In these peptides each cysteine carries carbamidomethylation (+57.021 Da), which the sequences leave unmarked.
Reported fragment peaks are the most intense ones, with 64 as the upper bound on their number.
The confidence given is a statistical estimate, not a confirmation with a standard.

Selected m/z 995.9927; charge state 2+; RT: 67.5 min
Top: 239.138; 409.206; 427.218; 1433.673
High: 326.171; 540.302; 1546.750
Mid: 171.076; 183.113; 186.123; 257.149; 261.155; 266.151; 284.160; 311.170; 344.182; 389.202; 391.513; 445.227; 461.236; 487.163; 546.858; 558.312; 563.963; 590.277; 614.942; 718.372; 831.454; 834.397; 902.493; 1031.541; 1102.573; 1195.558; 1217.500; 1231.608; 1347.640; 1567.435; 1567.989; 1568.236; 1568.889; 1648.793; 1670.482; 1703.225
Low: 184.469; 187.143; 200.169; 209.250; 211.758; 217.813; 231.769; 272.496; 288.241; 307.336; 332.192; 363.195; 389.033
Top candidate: [Acetyl]-TLSTISDEAEALKEEANK (prob. 0.99)
Formula: C83H139N21O35
Backbone bonds with an ion: 14 of 17
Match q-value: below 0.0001
Observed mass: 1989.971 Da
Order not fixed by the main ion series: T1-L2, S6-D7, N17-K18
Peak labels:
239.14,b2-H2O
257.15,b2
261.16,y2
326.17,b3-H2O
332.19,y3
344.18,b3
389.20,STIS internal
427.22,b4-H2O
445.23,b4
461.24,y4
540.30,b5-H2O
558.31,b5
590.28,y5
718.37,y6
831.45,y7
902.49,y8
1031.54,y9
1102.57,y10
1231.61,y11
1433.67,y13
1546.75,y14

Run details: In terms of species, the sample is from Schistosoma mansoni. Enzyme: trypsin. MS instrument: Q Exactive HF.